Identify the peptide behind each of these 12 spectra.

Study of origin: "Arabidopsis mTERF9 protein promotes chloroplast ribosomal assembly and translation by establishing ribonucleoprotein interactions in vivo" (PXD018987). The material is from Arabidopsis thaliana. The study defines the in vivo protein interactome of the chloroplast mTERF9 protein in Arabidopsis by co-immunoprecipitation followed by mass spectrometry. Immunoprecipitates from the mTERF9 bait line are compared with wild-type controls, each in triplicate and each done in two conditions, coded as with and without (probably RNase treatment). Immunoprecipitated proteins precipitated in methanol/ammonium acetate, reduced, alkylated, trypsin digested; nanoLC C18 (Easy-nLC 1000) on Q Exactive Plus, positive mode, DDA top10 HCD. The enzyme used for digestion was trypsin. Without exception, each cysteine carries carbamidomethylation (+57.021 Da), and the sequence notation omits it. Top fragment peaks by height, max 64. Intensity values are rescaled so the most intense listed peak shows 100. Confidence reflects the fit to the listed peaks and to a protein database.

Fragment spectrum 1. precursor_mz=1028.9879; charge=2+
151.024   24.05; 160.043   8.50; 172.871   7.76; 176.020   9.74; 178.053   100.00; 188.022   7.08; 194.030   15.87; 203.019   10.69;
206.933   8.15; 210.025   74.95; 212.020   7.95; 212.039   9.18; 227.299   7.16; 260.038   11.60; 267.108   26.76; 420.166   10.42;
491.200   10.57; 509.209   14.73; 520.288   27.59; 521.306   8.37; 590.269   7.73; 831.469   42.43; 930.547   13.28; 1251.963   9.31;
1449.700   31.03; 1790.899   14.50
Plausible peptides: {"EHNGAVSGMEDVPITPFTR": 0.90}
Monoisotopic mass: 2055.9684 Da
Precursor error: -3.5 ppm
Bonds covered: 6 of 18
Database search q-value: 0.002
Order taken from the database: E1-H2, N3-A5, S7-D11, P13-T15, P16-R19
Annotated peaks:
520.288 → y4
831.469 → y7
930.547 → y8
1449.700 → y13
267.108 → b2
509.209 → b5
420.166 → b4-H2O
491.200 → b5-H2O
590.269 → b6-H2O

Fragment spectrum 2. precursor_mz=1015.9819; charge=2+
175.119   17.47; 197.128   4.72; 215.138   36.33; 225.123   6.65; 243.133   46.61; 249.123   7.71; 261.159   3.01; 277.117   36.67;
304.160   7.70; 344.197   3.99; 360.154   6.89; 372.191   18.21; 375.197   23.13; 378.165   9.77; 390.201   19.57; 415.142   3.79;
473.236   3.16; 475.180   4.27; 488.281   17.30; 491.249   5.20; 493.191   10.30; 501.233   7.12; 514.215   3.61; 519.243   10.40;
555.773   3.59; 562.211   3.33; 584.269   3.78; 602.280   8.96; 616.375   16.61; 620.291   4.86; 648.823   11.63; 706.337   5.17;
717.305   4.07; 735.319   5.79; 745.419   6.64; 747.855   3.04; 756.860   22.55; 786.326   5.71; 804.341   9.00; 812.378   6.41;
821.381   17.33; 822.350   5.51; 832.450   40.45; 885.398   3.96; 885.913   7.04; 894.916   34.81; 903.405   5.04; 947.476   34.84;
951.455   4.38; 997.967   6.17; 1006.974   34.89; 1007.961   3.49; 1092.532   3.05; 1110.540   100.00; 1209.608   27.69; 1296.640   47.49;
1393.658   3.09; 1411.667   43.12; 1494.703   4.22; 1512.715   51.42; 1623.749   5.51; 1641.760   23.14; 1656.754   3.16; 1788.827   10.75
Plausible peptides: {"ELFETDSVYDSEKLAER": 0.99}
Monoisotopic mass: 2029.9480 Da
Precursor error: +0.6 ppm
Bonds covered: 16 of 16
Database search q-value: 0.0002
Order taken from the database: none
Annotated peaks:
175.119 → y1
304.160 → y2
375.197 → y3
488.281 → y4
616.375 → y5
745.419 → y6
832.450 → y7
947.476 → y8
1110.540 → y9
555.773 → y9++
1209.608 → y10
1296.640 → y11
648.823 → y11++
1411.667 → y12
706.337 → y12++
1512.715 → y13
756.860 → y13++
1641.760 → y14
821.381 → y14++
1788.827 → y15
894.916 → y15++
951.455 → y16++
243.133 → b2
390.201 → b3
519.243 → b4
620.291 → b5
735.319 → b6
822.350 → b7
1656.754 → b14
1092.532 → y9-H2O
1393.658 → y12-H2O
1494.703 → y13-H2O
747.855 → y13-H2O++
1623.749 → y14-H2O
812.378 → y14-H2O++
885.913 → y15-H2O++
225.123 → b2-H2O
372.191 → b3-H2O
501.233 → b4-H2O
602.280 → b5-H2O
717.305 → b6-H2O
804.341 → b7-H2O
903.405 → b8-H2O
215.138 → a2
491.249 → a4
1006.974 → prec-H2O++
249.123 → int. FE-CO
261.159 → int. LF
277.117 → int. FE
360.154 → int. FET-H2O
378.165 → int. FET
493.191 → int. FETD

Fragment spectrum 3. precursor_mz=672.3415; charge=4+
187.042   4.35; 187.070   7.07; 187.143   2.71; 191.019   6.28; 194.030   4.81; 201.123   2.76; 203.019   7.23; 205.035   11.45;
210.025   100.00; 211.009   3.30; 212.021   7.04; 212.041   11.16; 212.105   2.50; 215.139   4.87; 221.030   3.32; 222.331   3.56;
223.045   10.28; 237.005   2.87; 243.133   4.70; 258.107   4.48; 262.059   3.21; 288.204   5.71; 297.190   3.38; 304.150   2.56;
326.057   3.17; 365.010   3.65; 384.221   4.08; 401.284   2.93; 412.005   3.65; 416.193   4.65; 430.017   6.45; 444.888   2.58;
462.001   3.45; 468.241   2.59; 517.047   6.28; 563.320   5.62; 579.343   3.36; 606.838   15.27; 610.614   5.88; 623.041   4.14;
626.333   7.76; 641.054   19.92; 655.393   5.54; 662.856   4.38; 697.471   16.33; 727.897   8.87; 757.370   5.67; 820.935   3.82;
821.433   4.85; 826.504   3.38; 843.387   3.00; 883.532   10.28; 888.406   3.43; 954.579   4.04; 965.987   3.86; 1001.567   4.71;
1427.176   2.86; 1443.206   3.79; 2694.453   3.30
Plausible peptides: {"MGINPIMMSAGELESGNAGEPAKLIR": 0.99}
Monoisotopic mass: 2685.3288 Da
Precursor error: +3.0 ppm
Bonds covered: 14 of 25
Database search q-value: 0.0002
Order taken from the database: M1-N4, P5-I6, S9-A10, G11-E12, L13-E14, G16-N17, P21-K23, I25-R26
Annotated peaks:
288.204 → y2
401.284 → y3
697.471 → y6
826.504 → y7
883.532 → y8
954.579 → y9
563.320 → y11++
606.838 → y12++
727.897 → y14++
820.935 → y16++
416.193 → b4
626.333 → b6
757.370 → b7
888.406 → b8
662.856 → y13-NH3++
258.107 → int. AGE
297.190 → int. PAK
821.433 → y16++ 13C

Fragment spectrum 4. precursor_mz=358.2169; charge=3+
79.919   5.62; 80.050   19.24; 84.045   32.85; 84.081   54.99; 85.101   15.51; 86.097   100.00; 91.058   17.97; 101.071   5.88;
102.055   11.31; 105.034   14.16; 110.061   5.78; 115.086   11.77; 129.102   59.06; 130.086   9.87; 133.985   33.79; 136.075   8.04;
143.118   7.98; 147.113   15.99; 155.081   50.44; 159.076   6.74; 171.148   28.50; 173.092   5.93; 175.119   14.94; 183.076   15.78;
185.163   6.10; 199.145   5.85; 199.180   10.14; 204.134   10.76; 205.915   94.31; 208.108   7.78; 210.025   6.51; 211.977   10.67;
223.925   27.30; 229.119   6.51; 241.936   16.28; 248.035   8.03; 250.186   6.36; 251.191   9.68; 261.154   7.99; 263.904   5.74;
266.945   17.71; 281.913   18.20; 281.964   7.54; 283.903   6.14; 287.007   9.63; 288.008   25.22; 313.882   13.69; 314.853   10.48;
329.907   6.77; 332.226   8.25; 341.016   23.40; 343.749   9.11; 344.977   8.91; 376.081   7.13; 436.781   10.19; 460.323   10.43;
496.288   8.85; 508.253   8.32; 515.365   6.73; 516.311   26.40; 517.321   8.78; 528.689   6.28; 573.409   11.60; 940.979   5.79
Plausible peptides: {"EAADLIKKGK": 0.99}
Monoisotopic mass: 1071.6288 Da
Precursor error: +0.1 ppm
Bonds covered: 7 of 9
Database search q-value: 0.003
Order taken from the database: E1-A2, A3-D4
Annotated peaks:
147.113 → y1
204.134 → y2
332.226 → y3
460.323 → y4
573.409 → y5
343.749 → y6++
436.781 → y8++
129.102 → y1-H2O
130.086 → y1-NH3
183.076 → b2-H2O
102.055 → a1
173.092 → a2
84.045 → immonium E-H2O
84.081 → immonium K-NH3
86.097 → immonium L/I

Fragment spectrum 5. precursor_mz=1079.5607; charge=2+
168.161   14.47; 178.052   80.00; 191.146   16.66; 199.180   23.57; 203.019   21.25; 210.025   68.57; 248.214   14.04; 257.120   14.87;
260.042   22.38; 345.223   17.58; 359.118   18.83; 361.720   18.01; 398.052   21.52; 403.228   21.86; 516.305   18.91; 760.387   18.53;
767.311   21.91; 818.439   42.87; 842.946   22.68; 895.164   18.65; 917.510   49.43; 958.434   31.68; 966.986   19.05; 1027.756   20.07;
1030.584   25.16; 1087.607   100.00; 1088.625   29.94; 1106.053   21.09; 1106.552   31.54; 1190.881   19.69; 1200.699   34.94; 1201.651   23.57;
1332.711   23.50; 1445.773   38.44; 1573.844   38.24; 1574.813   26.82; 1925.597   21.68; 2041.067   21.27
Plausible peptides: {"LIDDQQNMIGLVSKEEAVR": 0.99}
Monoisotopic mass: 2157.1100 Da
Precursor error: -1.4 ppm
Bonds covered: 9 of 18
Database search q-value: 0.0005
Order taken from the database: L1-Q5, N7-M8, S13-E15, A17-R19
Annotated peaks:
345.223 → y3
818.439 → y7
917.510 → y8
1030.584 → y9
1087.607 → y10
1200.699 → y11
1445.773 → y13
1573.844 → y14
958.434 → b8
842.946 → b15++
199.180 → a2
359.118 → int. DDQ

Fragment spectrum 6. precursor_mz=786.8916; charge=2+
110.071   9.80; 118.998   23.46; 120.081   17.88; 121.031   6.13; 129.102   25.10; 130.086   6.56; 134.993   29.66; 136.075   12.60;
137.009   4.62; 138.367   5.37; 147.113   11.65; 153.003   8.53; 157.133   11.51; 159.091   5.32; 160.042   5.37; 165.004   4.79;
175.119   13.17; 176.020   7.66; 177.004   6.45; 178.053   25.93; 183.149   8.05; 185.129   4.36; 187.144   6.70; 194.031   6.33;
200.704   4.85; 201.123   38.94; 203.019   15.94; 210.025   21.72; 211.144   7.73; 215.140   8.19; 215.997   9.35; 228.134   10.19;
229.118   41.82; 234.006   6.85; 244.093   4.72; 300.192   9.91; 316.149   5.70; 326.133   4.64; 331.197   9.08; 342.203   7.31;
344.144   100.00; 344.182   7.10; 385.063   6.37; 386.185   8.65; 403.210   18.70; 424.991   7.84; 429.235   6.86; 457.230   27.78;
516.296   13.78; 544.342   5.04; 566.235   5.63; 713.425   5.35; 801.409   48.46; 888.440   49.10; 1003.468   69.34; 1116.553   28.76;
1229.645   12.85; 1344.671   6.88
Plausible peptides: {"DLDLLDSPGMLPMR": 0.99}
Monoisotopic mass: 1571.7688 Da
Precursor error: -0.1 ppm
Bonds covered: 9 of 13
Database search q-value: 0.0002
Order taken from the database: D1-L2, P8-M10, P12-M13
Annotated peaks:
175.119 → y1
403.210 → y3
516.296 → y4
801.409 → y7
888.440 → y8
1003.468 → y9
1116.553 → y10
1229.645 → y11
1344.671 → y12
229.118 → b2
344.144 → b3
457.230 → b4
386.185 → y3-NH3
326.133 → b3-H2O
201.123 → a2
316.149 → a3
429.235 → a4
183.149 → int. LP-CO
211.144 → int. LP
342.203 → int. LDL

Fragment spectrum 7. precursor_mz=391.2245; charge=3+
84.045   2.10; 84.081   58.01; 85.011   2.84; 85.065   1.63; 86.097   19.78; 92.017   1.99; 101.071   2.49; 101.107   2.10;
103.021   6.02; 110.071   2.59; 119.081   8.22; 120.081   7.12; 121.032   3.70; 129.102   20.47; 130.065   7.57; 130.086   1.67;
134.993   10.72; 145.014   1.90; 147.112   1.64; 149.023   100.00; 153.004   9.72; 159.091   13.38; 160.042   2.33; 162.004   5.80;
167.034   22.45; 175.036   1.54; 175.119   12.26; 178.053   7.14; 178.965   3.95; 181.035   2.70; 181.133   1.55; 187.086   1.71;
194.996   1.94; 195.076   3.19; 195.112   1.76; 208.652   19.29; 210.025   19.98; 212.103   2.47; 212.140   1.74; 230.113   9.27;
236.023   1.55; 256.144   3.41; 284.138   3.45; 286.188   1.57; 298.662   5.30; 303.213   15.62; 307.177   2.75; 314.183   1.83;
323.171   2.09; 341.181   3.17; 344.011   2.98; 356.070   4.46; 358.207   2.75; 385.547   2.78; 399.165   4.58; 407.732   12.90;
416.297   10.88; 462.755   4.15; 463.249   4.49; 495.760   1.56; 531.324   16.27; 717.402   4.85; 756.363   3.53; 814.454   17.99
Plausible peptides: {"KTQPWDIKR": 0.99}
Monoisotopic mass: 1170.6509 Da
Precursor error: +0.6 ppm
Bonds covered: 6 of 8
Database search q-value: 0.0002
Order taken from the database: K1-Q3
Annotated peaks:
175.119 → y1
303.213 → y2
416.297 → y3
208.652 → y3++
531.324 → y4
717.402 → y5
814.454 → y6
407.732 → y6++
358.207 → b3
756.363 → b6
286.188 → y2-NH3
462.755 → y7-H2O++
463.249 → y7-NH3++
212.140 → b2-H2O
341.181 → b3-NH3
101.107 → a1
385.547 → prec-NH3+++
399.165 → int. PWD
84.045 → immonium Q-NH3
84.081 → immonium K-NH3
86.097 → immonium L/I
101.071 → immonium Q
159.091 → immonium W

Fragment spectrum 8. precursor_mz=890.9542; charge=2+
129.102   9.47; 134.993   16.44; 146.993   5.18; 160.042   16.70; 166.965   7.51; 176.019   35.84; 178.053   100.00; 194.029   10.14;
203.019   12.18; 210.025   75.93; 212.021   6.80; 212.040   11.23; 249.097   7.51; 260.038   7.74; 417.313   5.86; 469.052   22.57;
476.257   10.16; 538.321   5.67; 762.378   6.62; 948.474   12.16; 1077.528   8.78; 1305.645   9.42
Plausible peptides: {"[Gln->pyro-Glu]-QHKVDIESVAGTGPFGR": 0.90}
Monoisotopic mass: 1779.8904 Da
Precursor error: +1.9 ppm
Bonds covered: 6 of 16
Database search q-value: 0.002
Order taken from the database: Q1-H2, K3-V4, D5-I6, S8-V9, A10-G13, P14-R17
Annotated peaks:
762.378 → y8
948.474 → y10
1077.528 → y11
249.097 → b2
476.257 → b4
1305.645 → b13

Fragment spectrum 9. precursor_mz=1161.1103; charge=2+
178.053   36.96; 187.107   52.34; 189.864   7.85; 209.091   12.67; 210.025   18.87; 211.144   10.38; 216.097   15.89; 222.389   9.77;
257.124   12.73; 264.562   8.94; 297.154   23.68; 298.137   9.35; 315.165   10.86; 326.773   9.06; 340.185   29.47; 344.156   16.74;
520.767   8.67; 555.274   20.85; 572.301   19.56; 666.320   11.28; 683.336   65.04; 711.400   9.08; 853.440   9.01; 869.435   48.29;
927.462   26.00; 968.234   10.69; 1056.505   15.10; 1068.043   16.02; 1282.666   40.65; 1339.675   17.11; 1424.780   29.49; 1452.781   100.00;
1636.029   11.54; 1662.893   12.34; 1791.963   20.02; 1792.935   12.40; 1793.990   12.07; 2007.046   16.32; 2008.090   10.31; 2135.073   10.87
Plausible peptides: {"AARKAEAGGDELLGLPLESQQPA": 0.90}
Monoisotopic mass: 2320.2023 Da
Precursor error: +1.6 ppm
Bonds covered: 9 of 22
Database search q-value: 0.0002
Order taken from the database: A1-D10, P16-L17, S19-Q20, P22-A23
Annotated peaks:
187.107 → y2
315.165 → y3
869.435 → y8
927.462 → b10
1056.505 → b11
1282.666 → b13
1339.675 → b14
1452.781 → b15
1662.893 → b17
1791.963 → b18
2007.046 → b20
2135.073 → b21
1068.043 → b21++
297.154 → y3-H2O
298.137 → y3-NH3
1424.780 → a15
211.144 → int. LP
216.097 → int. SQ
257.124 → int. QQ
340.185 → int. PLE
344.156 → int. SQQ
555.274 → int. PLESQ
683.336 → int. PLESQQ

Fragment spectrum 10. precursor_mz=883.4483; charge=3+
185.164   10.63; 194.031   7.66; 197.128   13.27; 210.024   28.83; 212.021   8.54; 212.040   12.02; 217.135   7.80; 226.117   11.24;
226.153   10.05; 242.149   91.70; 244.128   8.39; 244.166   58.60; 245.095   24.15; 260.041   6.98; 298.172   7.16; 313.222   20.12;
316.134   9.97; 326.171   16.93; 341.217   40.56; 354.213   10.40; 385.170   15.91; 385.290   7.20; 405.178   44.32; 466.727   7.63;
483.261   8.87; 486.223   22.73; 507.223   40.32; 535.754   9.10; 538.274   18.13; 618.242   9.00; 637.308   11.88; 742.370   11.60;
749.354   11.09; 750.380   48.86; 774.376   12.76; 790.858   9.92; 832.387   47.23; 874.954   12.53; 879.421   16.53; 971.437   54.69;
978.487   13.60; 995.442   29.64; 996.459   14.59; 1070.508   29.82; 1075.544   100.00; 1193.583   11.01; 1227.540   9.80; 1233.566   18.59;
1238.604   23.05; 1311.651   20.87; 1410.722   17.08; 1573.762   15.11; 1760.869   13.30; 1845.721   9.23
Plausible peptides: {"GAIVPQKETSAGGDVYPVEPFFDPK": 0.90}
Monoisotopic mass: 2647.3170 Da
Precursor error: +2.3 ppm
Bonds covered: 9 of 24
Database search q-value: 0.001
Order taken from the database: G1-I3, P5-D14, P20-D23, P24-K25
Annotated peaks:
244.166 → y2
750.380 → y6
879.421 → y7
978.487 → y8
1075.544 → y9
538.274 → y9++
1238.604 → y10
242.149 → b3
341.217 → b4
1311.651 → b14
1410.722 → b15
226.153 → y2-H2O
313.222 → a4
197.128 → int. VP
226.117 → int. PQ
326.171 → int. PVE
354.213 → int. PQK
507.223 → int. PFFD

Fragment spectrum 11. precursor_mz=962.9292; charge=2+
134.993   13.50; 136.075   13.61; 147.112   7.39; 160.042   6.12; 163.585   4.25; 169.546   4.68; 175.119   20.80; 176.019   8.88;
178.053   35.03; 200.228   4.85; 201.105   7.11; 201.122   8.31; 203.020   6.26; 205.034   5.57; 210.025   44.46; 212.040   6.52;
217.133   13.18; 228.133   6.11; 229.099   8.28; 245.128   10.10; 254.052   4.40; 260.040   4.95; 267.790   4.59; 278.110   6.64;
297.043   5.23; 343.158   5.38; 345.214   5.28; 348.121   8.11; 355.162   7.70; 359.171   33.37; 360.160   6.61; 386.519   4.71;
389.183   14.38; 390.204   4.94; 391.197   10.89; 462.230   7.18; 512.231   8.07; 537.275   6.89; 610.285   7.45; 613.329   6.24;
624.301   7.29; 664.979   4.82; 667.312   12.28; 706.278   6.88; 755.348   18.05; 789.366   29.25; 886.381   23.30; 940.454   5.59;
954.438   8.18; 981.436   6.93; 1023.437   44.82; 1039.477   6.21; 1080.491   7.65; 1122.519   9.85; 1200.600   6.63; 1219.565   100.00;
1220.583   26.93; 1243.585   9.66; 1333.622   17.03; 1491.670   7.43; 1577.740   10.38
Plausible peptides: {"MTDPFNPVHMMSFSGAR": 0.99}
Monoisotopic mass: 1923.8430 Da
Precursor error: +0.4 ppm
Bonds covered: 11 of 16
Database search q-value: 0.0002
From protein: DNA-directed RNA polymerase subunit beta'' (rpoC2, P56764)
Taxon: Arabidopsis thaliana
Order taken from the database: M1-D3, P4-F5, S14-A16
Annotated peaks:
175.119 → y1
390.204 → y4
537.275 → y5
624.301 → y6
755.348 → y7
886.381 → y8
1023.437 → y9
512.231 → y9++
1122.519 → y10
1219.565 → y11
610.285 → y11++
1333.622 → y12
667.312 → y12++
1577.740 → y14
789.366 → y14++
348.121 → b3
706.278 → b6
1039.477 → b9
217.133 → int. PF-CO
245.128 → int. PF
359.171 → int. PFN

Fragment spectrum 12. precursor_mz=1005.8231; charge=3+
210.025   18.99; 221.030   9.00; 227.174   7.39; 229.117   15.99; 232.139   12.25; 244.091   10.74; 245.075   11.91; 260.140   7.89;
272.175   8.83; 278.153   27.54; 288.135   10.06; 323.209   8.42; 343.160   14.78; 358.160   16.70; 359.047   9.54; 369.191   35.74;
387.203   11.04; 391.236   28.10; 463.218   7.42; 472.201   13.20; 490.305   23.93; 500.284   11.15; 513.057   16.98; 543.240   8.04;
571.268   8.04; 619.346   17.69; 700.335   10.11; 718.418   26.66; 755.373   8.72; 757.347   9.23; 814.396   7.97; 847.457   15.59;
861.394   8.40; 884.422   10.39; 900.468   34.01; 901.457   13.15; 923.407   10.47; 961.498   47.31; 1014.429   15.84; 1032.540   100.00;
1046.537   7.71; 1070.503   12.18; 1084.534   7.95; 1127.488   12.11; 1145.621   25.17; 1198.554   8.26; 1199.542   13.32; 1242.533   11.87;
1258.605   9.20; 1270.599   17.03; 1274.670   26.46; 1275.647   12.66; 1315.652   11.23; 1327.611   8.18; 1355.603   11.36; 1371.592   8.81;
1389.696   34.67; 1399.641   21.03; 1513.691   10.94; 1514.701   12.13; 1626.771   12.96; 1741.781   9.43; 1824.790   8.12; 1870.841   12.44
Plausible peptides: {"VTWLEDRPSGEENLDELANEVEVLMK": 0.99}
Monoisotopic mass: 3014.4543 Da
Precursor error: -2.3 ppm
Bonds covered: 18 of 25
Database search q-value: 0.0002
From protein: ATP-dependent protease La (LON) domain protein (LCP1, Q9FXH3)
Taxon: Arabidopsis thaliana
Order taken from the database: V1-W3, E5-R7, P8-S9, G10-E11, M25-K26
Annotated peaks:
278.153 → y2
391.236 → y3
490.305 → y4
619.346 → y5
718.418 → y6
847.457 → y7
961.498 → y8
1032.540 → y9
1145.621 → y10
1274.670 → y11
1389.696 → y12
1258.605 → y22++
387.203 → b3
500.284 → b4
900.468 → b7
1084.534 → b9
1270.599 → b11
1399.641 → b12
700.335 → b12++
1513.691 → b13
757.347 → b13++
1626.771 → b14
1741.781 → b15
1870.841 → b16
260.140 → y2-H2O
369.191 → b3-H2O
229.117 → int. LD
244.091 → int. EN
245.075 → int. ED
288.135 → int. TW
343.160 → int. NLD
358.160 → int. LED
472.201 → int. ENLD
1514.701 → b13 13C